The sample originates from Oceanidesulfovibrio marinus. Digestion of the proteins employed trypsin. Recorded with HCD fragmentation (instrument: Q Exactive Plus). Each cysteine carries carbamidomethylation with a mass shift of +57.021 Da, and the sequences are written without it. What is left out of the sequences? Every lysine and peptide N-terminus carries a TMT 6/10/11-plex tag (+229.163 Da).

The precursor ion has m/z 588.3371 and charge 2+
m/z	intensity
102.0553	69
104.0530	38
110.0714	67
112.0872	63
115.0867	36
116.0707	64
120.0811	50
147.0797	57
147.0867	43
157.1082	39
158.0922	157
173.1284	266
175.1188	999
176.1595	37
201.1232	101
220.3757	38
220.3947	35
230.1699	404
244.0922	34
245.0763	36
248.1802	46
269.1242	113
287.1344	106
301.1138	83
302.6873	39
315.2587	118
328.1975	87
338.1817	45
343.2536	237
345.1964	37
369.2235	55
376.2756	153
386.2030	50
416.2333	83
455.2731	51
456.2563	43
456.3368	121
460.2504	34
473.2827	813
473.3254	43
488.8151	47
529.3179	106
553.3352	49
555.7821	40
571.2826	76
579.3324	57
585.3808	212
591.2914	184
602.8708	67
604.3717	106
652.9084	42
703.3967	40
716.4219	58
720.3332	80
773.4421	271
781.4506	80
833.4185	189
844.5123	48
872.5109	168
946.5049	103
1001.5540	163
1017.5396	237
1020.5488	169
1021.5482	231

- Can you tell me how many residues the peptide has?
  Number of residues: 8.

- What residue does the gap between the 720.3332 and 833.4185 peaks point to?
  Observed difference: 113.0853. Matching residue: leucine or isoleucine (L/I). Residue mass: 113.0841.

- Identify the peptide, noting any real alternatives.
  LLEMGVER, high

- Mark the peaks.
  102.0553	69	imm(E)
104.0530	38	imm(M)
110.0714	67	?
112.0872	63	imm(R-NH3)
115.0867	36	?
116.0707	64	?
120.0811	50	?
147.0797	57	?
147.0867	43	?
157.1082	39	y1-H2O
158.0922	157	y1-NH3
173.1284	266	?
175.1188	999	y1
176.1595	37	?
201.1232	101	?
220.3757	38	?
220.3947	35	?
230.1699	404	intact tag
244.0922	34	?
245.0763	36	?
248.1802	46	?
269.1242	113	?
287.1344	106	y2-NH3
301.1138	83	?
302.6873	39	?
315.2587	118	a1
328.1975	87	?
338.1817	45	?
343.2536	237	b1
345.1964	37	?
369.2235	55	?
376.2756	153	?
386.2030	50	y3-NH3
416.2333	83	?
455.2731	51	?
456.2563	43	?
456.3368	121	b2
460.2504	34	y4
473.2827	813	?
473.3254	43	?
488.8151	47	?
529.3179	106	?
553.3352	49	?
555.7821	40	?
571.2826	76	?
579.3324	57	parent-H2O²⁺
585.3808	212	b3
591.2914	184	y5
602.8708	67	?
604.3717	106	?
652.9084	42	?
703.3967	40	?
716.4219	58	b4
720.3332	80	y6
773.4421	271	b5
781.4506	80	?
833.4185	189	y7
844.5123	48	a6
872.5109	168	b6
946.5049	103	?
1001.5540	163	b7
1017.5396	237	?
1020.5488	169	?
1021.5482	231	?

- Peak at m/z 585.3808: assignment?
  The ion observed at m/z 585.3808 is b3. It represents the first 3 residues (LLE), charge 1+.

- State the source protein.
  HD domain-containing protein (E8L03_18110, A0ABX6NJG6), residues 63 to 70 (other genes whose proteins hold it: 1).

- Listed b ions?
  b1, b2, b3, b4, b5, b6 and b7.